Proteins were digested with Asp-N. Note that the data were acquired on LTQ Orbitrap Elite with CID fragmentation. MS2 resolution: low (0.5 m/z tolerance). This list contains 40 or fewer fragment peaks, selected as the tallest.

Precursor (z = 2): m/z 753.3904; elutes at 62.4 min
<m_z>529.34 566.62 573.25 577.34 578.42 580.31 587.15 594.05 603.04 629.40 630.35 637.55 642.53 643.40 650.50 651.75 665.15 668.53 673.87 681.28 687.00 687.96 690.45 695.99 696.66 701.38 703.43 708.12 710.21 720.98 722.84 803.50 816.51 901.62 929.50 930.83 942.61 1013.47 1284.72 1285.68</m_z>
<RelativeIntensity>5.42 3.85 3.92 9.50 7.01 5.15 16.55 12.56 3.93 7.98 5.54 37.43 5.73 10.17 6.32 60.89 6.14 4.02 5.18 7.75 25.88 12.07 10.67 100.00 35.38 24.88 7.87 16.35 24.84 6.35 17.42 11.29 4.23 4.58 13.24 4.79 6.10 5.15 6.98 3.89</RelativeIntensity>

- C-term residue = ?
  It is serine (S).

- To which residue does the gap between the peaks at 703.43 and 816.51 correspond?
  The interval measures 113.08 and matches leucine or isoleucine (L/I), residue mass 113.08.

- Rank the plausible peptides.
  DVC(+57.02)TARIISREVS
Confidence: near certain

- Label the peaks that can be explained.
  529.34 -> b5-H2O+, 577.34 -> y5+, 587.15 -> b10++, 637.55 -> y11-H2O++, 651.75 -> b11++, 687.00 -> y12-H2O++, 690.45 -> y6+, 695.99 -> y12++, 703.43 -> b6+, 803.50 -> y7+, 816.51 -> b7+, 901.62 -> a8+, 929.50 -> b8+, 942.61 -> y8-NH3+, 1284.72 -> b11-NH3+, 1285.68 -> b11-NH3+ iso1

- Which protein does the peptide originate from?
  Bifunctional purine biosynthesis protein ade10 (ade10, O74928), residues 318 to 330.

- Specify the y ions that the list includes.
  y5, y6, y7 and y12.

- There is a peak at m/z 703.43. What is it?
  Ion b6+ is the peak at m/z 703.43: the first 6 residues (DVCTAR), charge 1+.